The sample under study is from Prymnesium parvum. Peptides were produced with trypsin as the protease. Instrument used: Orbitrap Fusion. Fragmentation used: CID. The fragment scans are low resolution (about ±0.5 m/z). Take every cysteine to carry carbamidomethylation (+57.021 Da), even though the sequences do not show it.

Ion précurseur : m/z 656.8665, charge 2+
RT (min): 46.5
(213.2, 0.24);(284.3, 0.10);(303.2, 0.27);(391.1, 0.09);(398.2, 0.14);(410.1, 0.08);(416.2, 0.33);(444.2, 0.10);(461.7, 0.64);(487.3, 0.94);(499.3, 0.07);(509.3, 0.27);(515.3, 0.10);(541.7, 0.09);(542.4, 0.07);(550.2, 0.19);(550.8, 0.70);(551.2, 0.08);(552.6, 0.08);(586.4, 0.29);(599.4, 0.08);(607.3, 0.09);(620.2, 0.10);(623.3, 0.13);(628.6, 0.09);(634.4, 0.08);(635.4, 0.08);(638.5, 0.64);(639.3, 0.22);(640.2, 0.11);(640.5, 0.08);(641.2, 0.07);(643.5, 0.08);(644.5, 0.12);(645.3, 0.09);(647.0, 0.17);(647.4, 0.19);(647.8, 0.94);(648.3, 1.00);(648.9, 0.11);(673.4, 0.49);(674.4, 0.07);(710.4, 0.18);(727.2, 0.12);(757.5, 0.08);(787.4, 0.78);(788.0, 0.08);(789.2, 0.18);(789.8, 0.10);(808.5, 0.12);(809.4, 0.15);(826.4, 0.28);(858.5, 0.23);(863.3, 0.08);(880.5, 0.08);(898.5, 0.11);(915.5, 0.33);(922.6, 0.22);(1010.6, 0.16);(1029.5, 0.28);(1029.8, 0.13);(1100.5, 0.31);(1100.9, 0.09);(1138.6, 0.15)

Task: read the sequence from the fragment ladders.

The precursor's neutral mass is 1311.718 Da, given m/z 656.8665 and charge 2+.

y ladder from the C-terminus, baseline water + proton = 19.018:
y2 303.2: +284.2 = perhaps F + H, or H + M(+15.99), or K/Q + R (order unknown)
y3 416.2: +113.0 = L/I
y4 487.3: +71.1 = A
y5 586.4: +99.1 = V
y6 673.4: +87.0 = S
y7 787.4: +114.0 = N
y8 858.5: +71.1 = A
y9 915.5: +57.0 = G
y10 1029.5: +114.0 = N
y11 1100.5: +71.0 = A
Whole peptide (MH+) minus the last y ion: 212.2 = perhaps D + P, or L/I + V (order unknown)

Starting from a proton (1.007), the b series reads from the N-terminus:
b2 213.2: +212.2 = perhaps D + P, or L/I + V (order unknown)
b3 284.3: +71.1 = A
b4 398.2: +113.9 = N
b? 727.2: +329.0 = a stretch of undetermined residues
b? 826.4: +99.2 = V
b? 1010.6: +184.2 = perhaps A + L/I, or P + S (order unknown)
b? 1138.6: +128.0 = K/Q
Last b ion to whole peptide (MH+, less water): 156.1 = R

That gives (212.2 Da)ANGANSVAL(K/Q)R; these steps do not settle the rest. Read L as L or I.

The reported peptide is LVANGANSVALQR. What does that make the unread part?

212.2: LV, 212.152 by calculation
The whole peptide comes to 1311.726 Da, against 1311.718 measured.

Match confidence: 0.99
Fragment annotation: [(648.3, "p-18^2"), (487.3, "y4"), (787.4, "y7"), (550.8, "y11^2"), (673.4, "y6"), (416.2, "y3"), (915.5, "y9"), (1100.5, "y11"), (586.4, "y5"), (826.4, "b9"), (1029.5, "y10"), (509.3, "b6-17"), (303.2, "y2"), (213.2, "b2"), (858.5, "y8"), (710.4, "b8-17"), (1010.6, "b11"), (1138.6, "b12"), (809.4, "b9-17"), (398.2, "b4"), (623.3, "b7-17"), (808.5, "b9-18"), (727.2, "b8"), (898.5, "y9-17"), (284.3, "b3"), (515.3, "y10^2"), (880.5, "b10-17"), (674.4, "y6 isotope")]